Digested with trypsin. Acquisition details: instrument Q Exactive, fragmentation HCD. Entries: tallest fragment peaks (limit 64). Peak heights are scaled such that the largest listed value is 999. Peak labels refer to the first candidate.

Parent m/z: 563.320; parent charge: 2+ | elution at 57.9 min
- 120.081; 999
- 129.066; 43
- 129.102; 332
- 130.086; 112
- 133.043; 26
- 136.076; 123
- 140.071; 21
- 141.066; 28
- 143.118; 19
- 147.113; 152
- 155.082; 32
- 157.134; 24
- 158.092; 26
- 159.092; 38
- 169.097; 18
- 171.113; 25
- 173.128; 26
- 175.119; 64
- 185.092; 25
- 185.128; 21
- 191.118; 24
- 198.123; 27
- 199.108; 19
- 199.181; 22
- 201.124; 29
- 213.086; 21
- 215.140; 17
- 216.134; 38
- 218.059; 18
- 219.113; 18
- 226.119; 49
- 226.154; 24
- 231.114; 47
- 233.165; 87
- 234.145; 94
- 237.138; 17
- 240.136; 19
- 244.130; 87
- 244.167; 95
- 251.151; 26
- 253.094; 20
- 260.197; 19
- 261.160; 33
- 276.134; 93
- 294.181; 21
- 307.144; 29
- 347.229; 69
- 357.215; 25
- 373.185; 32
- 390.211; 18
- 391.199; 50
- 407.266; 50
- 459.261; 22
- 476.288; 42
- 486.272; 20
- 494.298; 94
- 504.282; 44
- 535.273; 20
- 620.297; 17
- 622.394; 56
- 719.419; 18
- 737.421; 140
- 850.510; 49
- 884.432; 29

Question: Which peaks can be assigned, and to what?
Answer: {"147.113": "y1 +K", "234.145": "y2 +S", "347.229": "y3 +L", "494.298": "y4 +F", "622.394": "y5 +K", "737.421": "y6 +N[Deamidated]", "850.510": "y7 +L", "129.066": "b2 +GA", "276.134": "b3 +F", "390.211": "b7++", "129.102": "y1-H2O", "130.086": "y1-NH3", "216.134": "y2-H2O", "476.288": "y4-H2O", "173.128": "internal LS-CO", "191.118": "internal AF-CO", "201.124": "internal LS", "219.113": "internal AF", "233.165": "internal FL-CO", "244.130": "internal N[Deamidated]K", "261.160": "internal FL", "357.215": "internal LN[Deamidated]K", "391.199": "internal N[Deamidated]KF", "504.282": "internal FLN[Deamidated]K", "120.081": "immonium F"}

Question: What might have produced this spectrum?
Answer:
1. GAFLN[Deamidated]KFLSK, probability 99%

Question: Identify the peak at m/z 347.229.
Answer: m/z 347.229 represents y3, namely the last 3 residues (LSK), charge 1+.

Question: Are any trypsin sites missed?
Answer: The number of missed sites is 1: after K6.

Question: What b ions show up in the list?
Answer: b2, b3 and b7.